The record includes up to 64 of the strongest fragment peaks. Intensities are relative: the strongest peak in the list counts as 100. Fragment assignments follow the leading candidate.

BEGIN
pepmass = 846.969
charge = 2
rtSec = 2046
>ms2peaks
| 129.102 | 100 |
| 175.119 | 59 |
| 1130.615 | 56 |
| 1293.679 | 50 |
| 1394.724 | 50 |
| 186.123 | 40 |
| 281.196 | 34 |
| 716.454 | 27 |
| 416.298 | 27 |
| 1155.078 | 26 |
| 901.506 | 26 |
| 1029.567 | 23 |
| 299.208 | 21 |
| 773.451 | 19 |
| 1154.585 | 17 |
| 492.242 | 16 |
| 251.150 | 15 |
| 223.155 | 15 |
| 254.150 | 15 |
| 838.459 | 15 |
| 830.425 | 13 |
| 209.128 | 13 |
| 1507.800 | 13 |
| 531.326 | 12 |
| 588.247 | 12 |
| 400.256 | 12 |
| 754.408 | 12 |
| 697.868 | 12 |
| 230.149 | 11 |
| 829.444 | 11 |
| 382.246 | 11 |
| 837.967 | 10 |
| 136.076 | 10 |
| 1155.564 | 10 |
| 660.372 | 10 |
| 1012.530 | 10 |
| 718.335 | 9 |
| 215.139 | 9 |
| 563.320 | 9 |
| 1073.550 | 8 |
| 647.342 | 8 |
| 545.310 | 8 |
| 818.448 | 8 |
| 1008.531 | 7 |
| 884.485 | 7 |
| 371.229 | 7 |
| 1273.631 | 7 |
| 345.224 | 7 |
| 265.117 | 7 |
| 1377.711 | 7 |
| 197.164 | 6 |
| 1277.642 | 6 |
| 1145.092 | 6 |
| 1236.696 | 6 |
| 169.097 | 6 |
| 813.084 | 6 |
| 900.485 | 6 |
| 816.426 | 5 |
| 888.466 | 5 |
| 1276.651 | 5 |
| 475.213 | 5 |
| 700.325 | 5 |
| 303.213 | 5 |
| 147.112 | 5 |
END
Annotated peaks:
ion	m/z
y1	175.119
y2	303.213
y3	416.298
y4	531.326
y5	660.372
y6	773.451
y7	901.506
y8	1029.567
y9	1130.615
y10	1293.679
y10^2	647.342
y11	1394.724
y11^2	697.868
y12	1507.800
y12^2	754.408
y13^2	818.448
b2	186.123
b3	299.208
b4	400.256
b5	563.320
b11	1277.642
y7-NH3	884.485
y8-NH3	1012.530
y10-NH3	1276.651
y11-NH3	1377.711
b2-NH3	169.097
b3-H2O	281.196
b4-H2O	382.246
b5-H2O	545.310
precursor-H2O^2	837.967
precursor-NH3^2	838.459
internal LT	215.139
internal TY	265.117
immonium Y	136.076
Best hit: GKLTYTQQLEDLKR
Estimated probability: 99%
PTMs: none | Monoisotopic mass: 1691.9206 Da | Matched intensity: 60% | Bonds covered: 13 of 13

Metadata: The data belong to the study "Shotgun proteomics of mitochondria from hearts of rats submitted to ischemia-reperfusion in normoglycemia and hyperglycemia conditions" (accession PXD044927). Sample origin: Rattus norvegicus. Sample details: material: cardiac mitochondria; treatment: ex vivo ischemia-reperfusion; medium: hyperglycemic Krebs-Henseleit buffer. Digestion was done with trypsin. MS used: Q Exactive HF.